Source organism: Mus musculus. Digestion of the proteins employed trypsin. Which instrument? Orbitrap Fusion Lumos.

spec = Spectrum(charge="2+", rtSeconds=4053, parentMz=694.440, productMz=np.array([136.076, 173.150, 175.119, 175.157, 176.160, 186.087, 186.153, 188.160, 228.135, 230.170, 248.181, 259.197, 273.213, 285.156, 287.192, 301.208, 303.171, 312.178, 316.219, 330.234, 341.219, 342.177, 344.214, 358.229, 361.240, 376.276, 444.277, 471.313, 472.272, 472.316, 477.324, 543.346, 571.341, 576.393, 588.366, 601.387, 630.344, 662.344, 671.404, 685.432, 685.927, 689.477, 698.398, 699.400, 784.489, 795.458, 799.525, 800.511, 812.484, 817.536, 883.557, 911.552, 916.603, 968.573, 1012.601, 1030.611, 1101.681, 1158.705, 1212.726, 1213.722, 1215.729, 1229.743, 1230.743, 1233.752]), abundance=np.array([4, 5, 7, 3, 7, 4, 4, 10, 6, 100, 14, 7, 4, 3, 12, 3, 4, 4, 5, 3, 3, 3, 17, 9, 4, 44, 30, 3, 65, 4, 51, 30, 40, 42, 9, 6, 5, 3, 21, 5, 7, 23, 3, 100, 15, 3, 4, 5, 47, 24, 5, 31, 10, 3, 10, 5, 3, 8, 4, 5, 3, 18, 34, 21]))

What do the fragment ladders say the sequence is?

Neutral precursor mass: 1386.865 Da, from m/z 694.440 at charge 2+.

The y series goes from the C-terminus, and its starting value is water plus a proton (19.018):
y1 376.276: +357.258 = K(+229.16)
y2 477.324: +101.048 = T
y3 576.393: +99.069 = V
y4 689.477: +113.084 = L/I
y5 817.536: +128.059 = Q
y6 916.603: +99.067 = V
y8 1101.681: +185.078 = a gap (could be A + N, or G + Q, in either order)
How far from the last y ion to MH+? 286.19 = G with the terminal +229.16

For the b series, read from the N-terminus and start from a proton (1.007):
b1 287.192: +286.185 = G with the terminal +229.16
b2 344.214: +57.022 = G
b3 472.272: +128.058 = Q
b4 571.341: +99.069 = V
b5 699.400: +128.059 = Q
b6 812.484: +113.084 = L/I
b7 911.552: +99.068 = V
b8 1012.601: +101.049 = T
MH+ minus water minus the last b ion: 357.26 = K(+229.16)

The matched peptide is [TMT6plex]-GGQVQIVTK[TMT6plex], calculated mass 1386.860 Da. These steps cannot tell L from I.

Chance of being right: 99%
What each peak is:
- y_1, 376.276
- y_2, 477.324
- y_3, 576.393
- y_4, 689.477
- y_5, 817.536
- y_6, 916.603
- y_8, 1101.681
- b_1, 287.192
- b_2, 344.214
- b_3, 472.272
- b_4, 571.341
- b_5, 699.400
- b_6, 812.484
- b_7, 911.552
- b_8, 1012.601
- y_5-18, 799.525
- y_5-17, 800.511
- b_6-17, 795.458
- a_1, 259.197
- a_2, 316.219
- a_3, 444.277
- a_4, 543.346
- a_5, 671.404
- a_6, 784.489
- a_7, 883.557
- p-18^2, 685.432
- p-17^2, 685.927
- GQ internal, 186.087
- QV internal, 228.135
- GQV internal, 285.156
- VQI internal, 341.219
- tag ion, 230.170